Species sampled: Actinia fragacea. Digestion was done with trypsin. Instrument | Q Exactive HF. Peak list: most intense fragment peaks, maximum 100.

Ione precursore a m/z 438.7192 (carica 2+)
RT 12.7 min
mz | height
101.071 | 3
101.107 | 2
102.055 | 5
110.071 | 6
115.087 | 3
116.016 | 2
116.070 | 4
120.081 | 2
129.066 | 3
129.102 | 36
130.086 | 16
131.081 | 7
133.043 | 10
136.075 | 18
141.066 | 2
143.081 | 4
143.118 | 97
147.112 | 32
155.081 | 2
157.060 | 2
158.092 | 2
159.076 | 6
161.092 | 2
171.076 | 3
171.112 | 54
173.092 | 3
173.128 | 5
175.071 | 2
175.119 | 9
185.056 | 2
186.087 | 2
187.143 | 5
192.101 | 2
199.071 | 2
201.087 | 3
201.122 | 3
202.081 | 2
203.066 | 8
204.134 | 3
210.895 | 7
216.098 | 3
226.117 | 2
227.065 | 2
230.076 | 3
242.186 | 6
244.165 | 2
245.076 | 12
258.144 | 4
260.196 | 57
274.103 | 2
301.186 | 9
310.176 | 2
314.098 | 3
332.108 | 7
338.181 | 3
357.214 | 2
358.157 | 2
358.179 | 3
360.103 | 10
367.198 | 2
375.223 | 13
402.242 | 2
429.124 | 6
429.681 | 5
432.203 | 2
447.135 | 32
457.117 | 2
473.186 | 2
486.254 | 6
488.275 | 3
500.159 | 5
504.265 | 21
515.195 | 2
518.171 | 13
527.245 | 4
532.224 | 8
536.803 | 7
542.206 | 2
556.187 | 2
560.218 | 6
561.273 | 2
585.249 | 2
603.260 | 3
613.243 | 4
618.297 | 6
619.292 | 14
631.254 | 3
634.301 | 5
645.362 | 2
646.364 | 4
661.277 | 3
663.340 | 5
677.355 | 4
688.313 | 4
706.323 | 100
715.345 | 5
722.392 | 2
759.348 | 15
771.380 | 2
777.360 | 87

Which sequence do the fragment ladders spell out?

The precursor appears at m/z 438.7192 with charge 2+; its neutral mass is 875.424 Da.

The y ladder begins at 19.018 (water plus a proton) and is read from the C-terminus:
y1 147.112: +128.094 = K
y2 260.196: +113.084 = L/I
y3 375.223: +115.027 = D
y4 504.265: +129.042 = E
y5 619.292: +115.027 = D
y6 706.323: +87.031 = S
y7 777.360: +71.037 = A
From the last y ion to the intact peptide (MH+): 99.07 = V

Stepping through the b ions from the N-terminus, beginning from a proton (1.007):
b2 171.112: +170.105 = a gap that could be A + V, or G + L/I
b3 258.144: +87.032 = S

The matched peptide is VASDEDLK, calculated mass 875.424 Da. Caveat: nothing in these steps tells L from I.

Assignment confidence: secure, 99%
Peaks accounted for:
| m/z | ion |
|---|---|
| 101.11 | imm(K) |
| 102.06 | imm(E) |
| 129.10 | y1-H2O |
| 130.09 | y1-NH3 |
| 131.08 | int AS-CO |
| 141.07 | int AS-H2O |
| 143.12 | a2 |
| 147.11 | y1 |
| 159.08 | int AS |
| 171.11 | b2 |
| 175.07 | int SD-CO |
| 185.06 | int SD-H2O |
| 203.07 | int SD |
| 227.07 | int DE-H2O |
| 242.19 | y2-H2O |
| 245.08 | int DE |
| 258.14 | b3 |
| 260.20 | y2 |
| 274.10 | int ASD |
| 314.10 | int SDE-H2O |
| 332.11 | int SDE |
| 357.21 | y3-H2O |
| 358.16 | int EDL |
| 360.10 | int DED |
| 375.22 | y3 |
| 447.14 | int SDED |
| 473.19 | int DEDL |
| 486.25 | y4-H2O |
| 504.27 | y4 |
| 619.29 | y5 |
| 688.31 | y6-H2O |
| 706.32 | y6 |
| 759.35 | y7-H2O |
| 777.36 | y7 |